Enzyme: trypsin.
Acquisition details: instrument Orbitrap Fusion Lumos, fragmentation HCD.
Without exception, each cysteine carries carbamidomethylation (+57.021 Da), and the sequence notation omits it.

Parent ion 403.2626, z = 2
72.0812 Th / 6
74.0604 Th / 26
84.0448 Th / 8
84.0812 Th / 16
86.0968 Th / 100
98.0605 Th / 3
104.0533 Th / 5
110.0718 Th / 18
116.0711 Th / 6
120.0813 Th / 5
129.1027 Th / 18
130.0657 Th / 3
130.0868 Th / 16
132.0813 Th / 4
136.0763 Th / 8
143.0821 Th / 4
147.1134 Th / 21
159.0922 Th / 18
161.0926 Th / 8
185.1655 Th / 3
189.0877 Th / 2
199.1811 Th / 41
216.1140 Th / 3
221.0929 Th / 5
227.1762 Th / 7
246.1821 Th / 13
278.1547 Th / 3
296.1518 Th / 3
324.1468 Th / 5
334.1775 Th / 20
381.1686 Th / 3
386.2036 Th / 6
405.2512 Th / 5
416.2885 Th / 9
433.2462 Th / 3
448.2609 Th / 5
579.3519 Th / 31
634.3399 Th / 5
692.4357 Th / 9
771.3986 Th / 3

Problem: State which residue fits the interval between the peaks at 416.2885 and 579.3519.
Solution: With a residue mass of 163.0633, tyrosine (Y) matches the gap of 163.0634.

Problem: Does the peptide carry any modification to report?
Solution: No reportable modification.

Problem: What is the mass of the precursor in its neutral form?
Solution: Neutral mass: 804.511 Da; formula: (m/z − 1.00728) × 2.

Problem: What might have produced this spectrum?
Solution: LLYGLVK
Estimated probability: 98%

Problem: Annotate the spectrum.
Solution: 72.0812 immonium V; 84.0812 immonium K-NH3; 86.0968 immonium L/I; 129.1027 y1-H2O; 130.0868 y1-NH3; 136.0763 immonium Y; 147.1134 y1; 199.1811 a2; 221.0929 internal YG; 227.1762 b2; 246.1821 y2; 334.1775 internal LYG; 416.2885 y4; 433.2462 internal YGLV; 579.3519 y5; 692.4357 y6

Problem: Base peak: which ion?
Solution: Ion immonium L/I is the peak at m/z 86.0968: the immonium ion of leucine or isoleucine.

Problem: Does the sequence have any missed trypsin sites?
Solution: Zero.

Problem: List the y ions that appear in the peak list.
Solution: y1, y2, y4, y5 and y6.